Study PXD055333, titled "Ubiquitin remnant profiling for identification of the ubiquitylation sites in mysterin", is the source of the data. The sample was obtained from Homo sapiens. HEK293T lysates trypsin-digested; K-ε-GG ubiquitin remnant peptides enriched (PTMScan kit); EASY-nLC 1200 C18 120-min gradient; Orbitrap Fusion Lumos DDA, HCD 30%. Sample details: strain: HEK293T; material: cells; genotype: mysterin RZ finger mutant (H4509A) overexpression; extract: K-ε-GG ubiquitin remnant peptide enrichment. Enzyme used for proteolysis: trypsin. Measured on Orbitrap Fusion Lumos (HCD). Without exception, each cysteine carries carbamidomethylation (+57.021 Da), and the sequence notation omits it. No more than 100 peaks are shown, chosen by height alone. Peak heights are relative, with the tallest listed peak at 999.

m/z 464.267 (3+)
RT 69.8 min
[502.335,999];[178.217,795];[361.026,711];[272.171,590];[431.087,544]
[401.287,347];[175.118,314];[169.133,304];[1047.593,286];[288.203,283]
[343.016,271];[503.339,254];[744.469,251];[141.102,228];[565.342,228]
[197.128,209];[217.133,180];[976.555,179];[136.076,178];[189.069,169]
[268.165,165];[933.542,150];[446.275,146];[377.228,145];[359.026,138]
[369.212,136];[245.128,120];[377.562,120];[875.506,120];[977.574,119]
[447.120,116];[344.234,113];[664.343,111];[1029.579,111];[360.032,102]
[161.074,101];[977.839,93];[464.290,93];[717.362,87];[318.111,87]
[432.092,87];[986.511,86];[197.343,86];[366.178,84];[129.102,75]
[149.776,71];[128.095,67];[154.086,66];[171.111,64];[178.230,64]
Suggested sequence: FPVATMK[GG]TLLR (prob. 0.99)
Elemental formula: C63H107N17O16S | Backbone bonds with an ion: 9 of 10
Fragment assignments: 175.12: y1; 288.20: y2; 401.29: y3; 502.34: y4; 744.47: y5; 875.51: y6; 976.56: y7; 1047.59: y8; 245.13: b2; 1029.58: y8-H2O; 217.13: a2; 268.17: internal PVA; 369.21: internal PVAT; 503.34: y4 13C